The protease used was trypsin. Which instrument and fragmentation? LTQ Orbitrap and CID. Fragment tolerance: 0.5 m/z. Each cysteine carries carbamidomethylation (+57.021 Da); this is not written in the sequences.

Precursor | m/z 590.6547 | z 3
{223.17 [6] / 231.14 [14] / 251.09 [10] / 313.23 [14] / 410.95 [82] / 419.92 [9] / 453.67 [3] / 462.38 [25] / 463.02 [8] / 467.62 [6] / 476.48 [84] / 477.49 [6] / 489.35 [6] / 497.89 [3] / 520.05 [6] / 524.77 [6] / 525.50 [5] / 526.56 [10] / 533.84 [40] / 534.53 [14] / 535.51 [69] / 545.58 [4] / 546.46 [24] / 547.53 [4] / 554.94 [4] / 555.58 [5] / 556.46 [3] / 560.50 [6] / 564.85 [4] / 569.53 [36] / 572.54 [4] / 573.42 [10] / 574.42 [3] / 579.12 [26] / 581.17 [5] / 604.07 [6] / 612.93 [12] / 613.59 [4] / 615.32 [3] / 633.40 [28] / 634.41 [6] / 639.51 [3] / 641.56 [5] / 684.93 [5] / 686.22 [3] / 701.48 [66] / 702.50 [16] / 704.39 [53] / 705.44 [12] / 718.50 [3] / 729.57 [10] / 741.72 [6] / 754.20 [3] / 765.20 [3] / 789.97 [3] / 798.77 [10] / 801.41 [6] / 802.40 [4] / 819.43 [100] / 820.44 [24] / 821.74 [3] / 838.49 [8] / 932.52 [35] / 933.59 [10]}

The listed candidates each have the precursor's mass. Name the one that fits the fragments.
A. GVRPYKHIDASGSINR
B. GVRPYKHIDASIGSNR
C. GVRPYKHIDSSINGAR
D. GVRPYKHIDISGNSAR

A

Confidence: 99%
Peak labels: y8 = 819.43; b8^2 = 476.48; y10^2 = 535.51; b6 = 701.48; y7 = 704.39; b9^2 = 533.84; b10^2 = 569.53; y9 = 932.52; y6 = 633.40; y8 iso1 = 820.44; y5 = 546.46; b6 iso1 = 702.50; b3 = 313.23; b11^2 = 612.93; y7 iso1 = 705.44; b15^2 or y14-18^2 = 798.77; b5 = 573.42; y13^2 = 729.57; y10-18^2 = 526.56; b7^2 = 419.92; b7 = 838.49; y4 = 489.35; y8-18 = 801.41; y6 iso1 = 634.41; b12^2 = 641.56; b13^2 = 684.93; y5 iso1 = 547.53; b5 iso1 = 574.42; y6-18 = 615.32